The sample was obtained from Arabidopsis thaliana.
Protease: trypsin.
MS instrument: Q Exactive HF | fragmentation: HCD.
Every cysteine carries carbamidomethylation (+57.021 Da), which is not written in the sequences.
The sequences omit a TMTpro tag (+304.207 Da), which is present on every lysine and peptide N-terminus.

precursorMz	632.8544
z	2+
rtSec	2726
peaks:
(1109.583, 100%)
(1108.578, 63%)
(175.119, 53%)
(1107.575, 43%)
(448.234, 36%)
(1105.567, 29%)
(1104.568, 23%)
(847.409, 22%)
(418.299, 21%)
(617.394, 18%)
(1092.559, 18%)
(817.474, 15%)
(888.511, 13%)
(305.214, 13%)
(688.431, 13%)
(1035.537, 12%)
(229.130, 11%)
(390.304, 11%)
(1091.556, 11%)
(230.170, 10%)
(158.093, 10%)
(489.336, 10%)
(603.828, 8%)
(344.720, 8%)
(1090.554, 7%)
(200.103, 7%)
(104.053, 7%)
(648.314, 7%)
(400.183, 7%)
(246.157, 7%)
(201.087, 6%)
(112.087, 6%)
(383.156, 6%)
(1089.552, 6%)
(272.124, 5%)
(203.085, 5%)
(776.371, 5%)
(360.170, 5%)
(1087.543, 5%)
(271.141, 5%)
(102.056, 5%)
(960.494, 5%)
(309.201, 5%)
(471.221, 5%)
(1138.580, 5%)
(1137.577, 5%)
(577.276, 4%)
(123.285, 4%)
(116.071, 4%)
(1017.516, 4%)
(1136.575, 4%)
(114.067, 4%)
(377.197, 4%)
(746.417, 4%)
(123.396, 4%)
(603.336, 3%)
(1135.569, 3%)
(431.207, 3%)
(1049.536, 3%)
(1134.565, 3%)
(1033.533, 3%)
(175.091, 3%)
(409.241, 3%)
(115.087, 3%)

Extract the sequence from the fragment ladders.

Precursor record: m/z 632.8544 | charge 2+ | neutral mass 1263.694 Da.

y ions: C-terminus first, starting mass water plus a proton (19.018):
y1 175.119: +156.101 = R
y2 246.157: +71.038 = A
y3 377.197: +131.040 = M
y4 448.234: +71.037 = A
y5 577.276: +129.042 = E
y6 648.314: +71.038 = A
y7 776.371: +128.057 = Q
y8 847.409: +71.038 = A
The gap from the last y ion to the whole peptide (MH+) is 417.29, which corresponds to L/I with the terminal +304.21

Starting from a proton (1.007), the b series reads from the N-terminus:
b1 418.299: +417.292 = L/I with the terminal +304.21
b2 489.336: +71.037 = A
b3 617.394: +128.058 = Q
b4 688.431: +71.037 = A
b5 817.474: +129.043 = E
b6 888.511: +71.037 = A
The whole peptide (MH+ - H2O) lies 358.18 above the last b ion, matching residues left unassigned

It matches IAQAEAMAR, which is 1263.693 Da by calculation. The masses do not tell L from I, so that choice is not read from the ladders.

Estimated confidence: 99%
Peak labels:
imm(E) 102.06
imm(M) 104.05
imm(R-NH3) 112.09
y1-NH3 158.09
y1 175.12
y2-NH3 229.13
y2 246.16
internal AQA 271.14
internal AEA 272.12
intact tag 305.21
y3-NH3 360.17
y3 377.20
a1 390.30
internal AQAE 400.18
b1 418.30
y4-NH3 431.21
y4 448.23
b2 489.34
y5 577.28
b3 617.39
y6 648.31
b4 688.43
y7 776.37
b5 817.47
y8 847.41
b6 888.51